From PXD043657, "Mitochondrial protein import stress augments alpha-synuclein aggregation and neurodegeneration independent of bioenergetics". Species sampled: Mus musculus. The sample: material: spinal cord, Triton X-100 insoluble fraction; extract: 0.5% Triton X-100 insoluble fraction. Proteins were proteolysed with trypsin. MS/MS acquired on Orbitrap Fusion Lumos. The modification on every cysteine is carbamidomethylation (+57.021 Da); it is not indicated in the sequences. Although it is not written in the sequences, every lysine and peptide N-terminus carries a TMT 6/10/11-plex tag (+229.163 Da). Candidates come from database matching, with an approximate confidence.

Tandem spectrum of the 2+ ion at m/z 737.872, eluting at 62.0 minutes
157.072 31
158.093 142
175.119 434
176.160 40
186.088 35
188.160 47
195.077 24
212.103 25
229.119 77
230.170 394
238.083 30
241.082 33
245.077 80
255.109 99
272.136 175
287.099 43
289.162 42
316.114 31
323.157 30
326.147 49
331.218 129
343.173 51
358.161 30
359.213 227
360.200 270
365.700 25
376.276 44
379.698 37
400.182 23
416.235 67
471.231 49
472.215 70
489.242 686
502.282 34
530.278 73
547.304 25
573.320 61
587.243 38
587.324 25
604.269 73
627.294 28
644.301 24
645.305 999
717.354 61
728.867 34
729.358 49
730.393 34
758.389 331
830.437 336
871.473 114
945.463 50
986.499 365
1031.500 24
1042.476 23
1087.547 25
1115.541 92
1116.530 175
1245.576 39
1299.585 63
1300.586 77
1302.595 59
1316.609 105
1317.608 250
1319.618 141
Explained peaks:
158.09  y1-NH3
175.12  y1
186.09  internal AN
229.12  internal DI
230.17  cleaved tag
245.08  internal DE
272.14  y2-NH3
287.10  internal GND
289.16  y2
316.11  internal DEA
331.22  a1
343.17  y3-NH3
358.16  internal LDE
359.21  b1
360.20  y3
400.18  internal GNDI
416.24  b2
471.23  y4-H2O
472.22  y4-NH3
489.24  y4
502.28  a3
530.28  b3
587.24  y5-NH3
604.27  y5
627.29  b4-H2O
645.31  b4
717.35  y6
728.87  parent-H2O 2+
729.36  parent-NH3 2+
730.39  a5
758.39  b5
830.44  y7
871.47  b6
945.46  y8
986.50  b7
1042.48  y9-NH3
1087.55  a8
1115.54  b8
1116.53  y10
Proposed peptides: {"EGNDILDEANR": 0.99}
Mods: only the fixed ones | Formula: C57[13C]4H100N17[15N]O24 | Matched intensity: 81% | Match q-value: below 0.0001 | Species: Mus musculus | Residues the ladder does not order: none